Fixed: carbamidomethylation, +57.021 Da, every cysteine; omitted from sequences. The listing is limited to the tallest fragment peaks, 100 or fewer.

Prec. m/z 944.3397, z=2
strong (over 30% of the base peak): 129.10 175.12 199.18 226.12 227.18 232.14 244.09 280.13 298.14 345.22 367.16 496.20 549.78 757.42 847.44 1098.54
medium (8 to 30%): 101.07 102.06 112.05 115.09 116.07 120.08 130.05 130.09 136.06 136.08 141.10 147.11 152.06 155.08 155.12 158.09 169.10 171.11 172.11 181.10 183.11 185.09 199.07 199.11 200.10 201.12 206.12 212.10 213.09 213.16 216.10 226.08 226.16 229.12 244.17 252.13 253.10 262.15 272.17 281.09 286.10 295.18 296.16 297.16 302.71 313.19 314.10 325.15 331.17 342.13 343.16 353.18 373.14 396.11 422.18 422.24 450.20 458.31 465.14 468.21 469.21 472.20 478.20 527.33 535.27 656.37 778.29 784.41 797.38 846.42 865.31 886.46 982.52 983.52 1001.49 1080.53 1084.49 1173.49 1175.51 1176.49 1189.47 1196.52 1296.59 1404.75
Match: S[+79.9663]LDS[+79.9663]EPDETES[+79.9663]LLGR [0.98]
Molecular formula: C67H113N18O39P3
Bond coverage: 7 of 14
Neutral mass: 1886.665 Da
Fragment ions: 102.06 = immonium E, 158.09 = y1-NH3, 175.12 = y1, 183.11 = b2-H3PO4, 232.14 = y2, 253.10 = a2, 281.09 = b2, 298.14 = b3-H3PO4, 342.13 = internal EPD, 345.22 = y3, 396.11 = b3, 458.31 = y4, 465.14 = b4-H3PO4, 527.33 = y5-H3PO4, 549.78 = y10-H3PO4²⁺, 656.37 = y6-H3PO4, 757.42 = y7-H3PO4, 886.46 = y8-H3PO4, 1001.49 = y9-H3PO4, 1098.54 = y10-H3PO4, 1196.52 = y10

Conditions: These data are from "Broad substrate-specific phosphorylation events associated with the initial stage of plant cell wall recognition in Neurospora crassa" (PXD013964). This sample is of Neurospora crassa origin. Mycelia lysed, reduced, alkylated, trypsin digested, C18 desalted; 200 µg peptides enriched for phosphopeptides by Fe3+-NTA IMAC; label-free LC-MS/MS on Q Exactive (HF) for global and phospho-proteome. Sample conditions: strain: FGSC 2489; genotype: wild type; medium: Vogel's salts, pre-grown on 2% sucrose; treatment: cellobiose; dose: 0.5%; time: 2 minute; extract: IMAC phosphopeptide enrichment.